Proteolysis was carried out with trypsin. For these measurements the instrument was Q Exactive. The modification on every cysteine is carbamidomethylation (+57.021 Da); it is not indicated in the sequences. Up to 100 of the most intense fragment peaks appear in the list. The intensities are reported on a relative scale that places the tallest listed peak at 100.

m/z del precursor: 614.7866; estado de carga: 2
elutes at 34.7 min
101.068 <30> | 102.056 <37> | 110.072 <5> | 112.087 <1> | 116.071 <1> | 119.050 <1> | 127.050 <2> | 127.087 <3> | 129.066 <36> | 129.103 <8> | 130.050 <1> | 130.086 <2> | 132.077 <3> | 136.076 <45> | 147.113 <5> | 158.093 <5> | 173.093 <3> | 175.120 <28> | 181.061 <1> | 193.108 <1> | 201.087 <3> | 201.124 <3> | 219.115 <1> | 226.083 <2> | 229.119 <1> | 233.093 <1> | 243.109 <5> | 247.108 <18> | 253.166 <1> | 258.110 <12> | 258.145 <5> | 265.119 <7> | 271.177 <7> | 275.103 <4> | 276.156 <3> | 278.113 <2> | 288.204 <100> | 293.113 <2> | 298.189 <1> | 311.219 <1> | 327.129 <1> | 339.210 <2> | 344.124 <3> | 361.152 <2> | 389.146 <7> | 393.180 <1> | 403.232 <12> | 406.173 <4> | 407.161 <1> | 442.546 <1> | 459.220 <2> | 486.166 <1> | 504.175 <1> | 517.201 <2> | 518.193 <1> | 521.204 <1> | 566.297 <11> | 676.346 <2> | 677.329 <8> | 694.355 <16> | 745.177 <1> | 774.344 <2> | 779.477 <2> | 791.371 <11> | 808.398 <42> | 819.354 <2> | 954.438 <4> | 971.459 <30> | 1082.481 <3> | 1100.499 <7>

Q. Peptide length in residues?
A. Residues: 10.

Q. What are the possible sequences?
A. GAEYNQYDIR
Assignment confidence: 99%

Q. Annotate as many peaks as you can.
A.
288.204 y2
136.076 imm. Y
808.398 y6
102.056 imm. E
129.066 b2
971.459 y7
175.120 y1
694.355 y5
258.110 b3
403.232 y3
791.371 y6-NH3
566.297 y4
677.329 y5-NH3
265.119 int. EY-CO
389.146 int. EYN-H2O
271.177 y2-NH3
1100.499 y8
243.109 int. NQ
158.093 y1-NH3
275.103 int. EY-H2O
406.173 int. YNQ
954.438 y7-NH3
201.087 int. AE
201.124 int. DI-CO
173.093 int. AE-CO
278.113 int. YN
517.201 b5-H2O
293.113 int. EY
676.346 y5-H2O
229.119 int. DI
407.161 int. EYN
521.204 int. NQYD
112.087 imm. R-NH3
518.193 b5-NH3